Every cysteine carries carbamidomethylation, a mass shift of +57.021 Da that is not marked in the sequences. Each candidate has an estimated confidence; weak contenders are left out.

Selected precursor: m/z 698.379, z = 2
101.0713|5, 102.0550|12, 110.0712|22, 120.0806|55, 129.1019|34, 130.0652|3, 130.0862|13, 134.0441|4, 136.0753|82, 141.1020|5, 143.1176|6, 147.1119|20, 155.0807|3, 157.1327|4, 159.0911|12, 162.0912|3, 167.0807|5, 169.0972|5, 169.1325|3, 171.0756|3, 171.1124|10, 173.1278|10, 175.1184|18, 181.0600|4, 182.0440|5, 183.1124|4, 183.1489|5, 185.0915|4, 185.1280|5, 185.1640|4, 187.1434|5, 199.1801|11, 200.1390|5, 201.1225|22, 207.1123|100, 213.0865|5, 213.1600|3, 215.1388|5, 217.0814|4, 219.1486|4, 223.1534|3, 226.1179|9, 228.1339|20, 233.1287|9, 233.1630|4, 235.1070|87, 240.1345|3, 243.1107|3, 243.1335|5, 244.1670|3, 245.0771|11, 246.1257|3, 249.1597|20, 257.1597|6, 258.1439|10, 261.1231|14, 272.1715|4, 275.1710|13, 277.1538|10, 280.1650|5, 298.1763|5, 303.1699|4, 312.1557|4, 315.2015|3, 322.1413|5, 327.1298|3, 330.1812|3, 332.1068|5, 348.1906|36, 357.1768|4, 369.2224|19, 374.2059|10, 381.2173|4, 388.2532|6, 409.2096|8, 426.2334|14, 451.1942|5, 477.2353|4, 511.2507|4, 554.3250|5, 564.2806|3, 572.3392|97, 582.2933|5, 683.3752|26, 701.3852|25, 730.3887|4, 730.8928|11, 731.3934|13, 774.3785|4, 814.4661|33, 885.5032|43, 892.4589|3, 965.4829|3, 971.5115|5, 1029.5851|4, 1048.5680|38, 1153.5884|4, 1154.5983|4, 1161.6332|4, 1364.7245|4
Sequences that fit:
  SFLYAIEPSLQK, probability 99%
Formula: C66H102N14O19
Calculated mass: 1394.7446 Da
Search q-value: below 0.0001
Protein's organism: Mytilus edulis
Observed mass: 1394.743 Da
Residues whose order the peaks leave open: S1-F2, P8-S9
Identified fragments: immonium Q 101.0713; immonium E 102.0550; immonium F 120.0806; y1-H2O 129.1019; y1-NH3 130.0862; immonium Y 136.0753; y1 147.1119; int. AI-CO 157.1327; int. PS-H2O 167.0807; int. SL-CO 173.1278; int. SL-H2O 183.1124; int. PS 185.0915; int. AI 185.1280; int. SL 201.1225; a2 207.1123; int. IE-CO 215.1388; b2 235.1070; int. IE 243.1335; int. LY-CO 249.1597; y2-H2O 257.1597; y2-NH3 258.1439; y2 275.1710; int. LY 277.1538; int. PSL-H2O 280.1650; int. PSL 298.1763; b3-H2O 330.1812; b3 348.1906; y3 388.2532; int. PSLQ 426.2334; int. YAIE 477.2353; b4 511.2507; y5-H2O 554.3250; b5-H2O 564.2806; y5 572.3392; b5 582.2933; y6-H2O 683.3752; y6 701.3852; y7 814.4661; y8 885.5032; y9 1048.5680; y10 1161.6332

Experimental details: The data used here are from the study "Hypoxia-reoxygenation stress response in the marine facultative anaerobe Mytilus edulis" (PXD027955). Organism of origin: Mytilus edulis. Experimental condition: material: digestive gland mitochondria; extract: phosphoprotein enrichment; treatment: hypoxia-reoxygenation (10 min anoxia, 15 min reoxygenation). Protease for the digest: trypsin. The instrument used was Q Exactive.